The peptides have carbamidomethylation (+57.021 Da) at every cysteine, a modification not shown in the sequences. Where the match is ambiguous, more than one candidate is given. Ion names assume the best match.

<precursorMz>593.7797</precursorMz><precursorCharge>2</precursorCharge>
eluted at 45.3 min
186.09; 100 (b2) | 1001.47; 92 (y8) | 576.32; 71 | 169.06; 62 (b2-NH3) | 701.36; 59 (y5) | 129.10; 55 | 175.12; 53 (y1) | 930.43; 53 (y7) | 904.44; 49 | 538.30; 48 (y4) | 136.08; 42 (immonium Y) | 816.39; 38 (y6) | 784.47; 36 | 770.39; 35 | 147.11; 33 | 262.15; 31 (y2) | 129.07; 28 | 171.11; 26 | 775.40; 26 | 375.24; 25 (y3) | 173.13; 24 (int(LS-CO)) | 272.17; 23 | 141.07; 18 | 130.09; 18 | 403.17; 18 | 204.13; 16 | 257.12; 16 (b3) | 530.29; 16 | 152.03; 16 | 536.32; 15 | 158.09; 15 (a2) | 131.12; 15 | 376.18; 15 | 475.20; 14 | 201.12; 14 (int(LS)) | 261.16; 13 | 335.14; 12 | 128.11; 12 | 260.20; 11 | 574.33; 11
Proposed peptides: {"GQANDYYLSR": "secure"}
Modifications: none
Formula: C51H75N15O18
Calculated mass: 1185.5415 Da
Precursor error: +2.9 ppm
Share of listed intensity explained: 53%
Cleavages seen: 8 of 9
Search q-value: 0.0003
Stretches of unproven order: G1-Q2

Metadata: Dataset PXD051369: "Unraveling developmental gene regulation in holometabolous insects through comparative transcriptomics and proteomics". The material is from Bombyx mori. The sample: material: whole animal; time: pupa, day 3 post-pupation; stage: pupa. Proteins were proteolysed with trypsin. Fragment spectra were generated by HCD and measured on Orbitrap Exploris 480.